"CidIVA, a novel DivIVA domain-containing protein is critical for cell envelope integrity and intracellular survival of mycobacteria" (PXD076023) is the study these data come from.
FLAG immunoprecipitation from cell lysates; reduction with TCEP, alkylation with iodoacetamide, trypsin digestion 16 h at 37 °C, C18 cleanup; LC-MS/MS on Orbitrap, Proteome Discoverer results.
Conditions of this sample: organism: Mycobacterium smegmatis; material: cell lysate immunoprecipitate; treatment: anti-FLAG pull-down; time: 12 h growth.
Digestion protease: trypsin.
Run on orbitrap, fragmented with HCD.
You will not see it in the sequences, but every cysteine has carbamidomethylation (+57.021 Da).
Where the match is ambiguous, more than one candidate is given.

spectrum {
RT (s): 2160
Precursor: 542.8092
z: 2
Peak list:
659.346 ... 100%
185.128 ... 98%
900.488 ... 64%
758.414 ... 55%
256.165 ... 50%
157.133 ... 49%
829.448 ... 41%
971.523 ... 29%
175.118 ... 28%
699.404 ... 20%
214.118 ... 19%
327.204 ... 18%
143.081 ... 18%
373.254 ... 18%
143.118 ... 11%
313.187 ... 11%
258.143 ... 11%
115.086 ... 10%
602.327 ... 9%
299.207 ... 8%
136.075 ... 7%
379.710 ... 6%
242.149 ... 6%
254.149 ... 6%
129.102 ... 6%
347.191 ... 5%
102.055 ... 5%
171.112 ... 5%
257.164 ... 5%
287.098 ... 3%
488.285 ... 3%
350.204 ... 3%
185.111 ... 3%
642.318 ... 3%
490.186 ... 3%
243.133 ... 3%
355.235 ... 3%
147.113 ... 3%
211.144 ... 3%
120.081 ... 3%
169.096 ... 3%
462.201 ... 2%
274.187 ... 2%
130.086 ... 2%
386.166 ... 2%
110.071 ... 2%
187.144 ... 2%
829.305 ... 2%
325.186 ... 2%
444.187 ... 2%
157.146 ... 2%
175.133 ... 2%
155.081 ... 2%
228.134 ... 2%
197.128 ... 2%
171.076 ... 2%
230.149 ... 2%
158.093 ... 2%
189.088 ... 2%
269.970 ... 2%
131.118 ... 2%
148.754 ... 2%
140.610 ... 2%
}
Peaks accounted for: 175.118 y1, 274.187 y2, 373.254 y3, 488.285 y4, 602.327 y5, 659.346 y6, 758.414 y7, 379.710 y7++, 829.448 y8, 900.488 y9, 971.523 y10, 185.128 b2, 256.165 b3, 327.204 b4, 158.093 y1-NH3, 257.164 y2-NH3, 642.318 y6-NH3, 157.133 a2, 299.207 a4, 115.086 AA-CO internal, 143.081 AA internal, 143.118 AV-CO internal, 171.112 AV internal, 214.118 AAA internal, 228.134 AVG internal, 242.149 AAV internal, 287.098 GND internal, 313.187 AAAV internal, 386.166 VGND internal
Assignment: IAAAVGNDVVR
Confidence: high, 99%
Monoisotopic mass: 1083.6037 Da | Explained intensity: 85%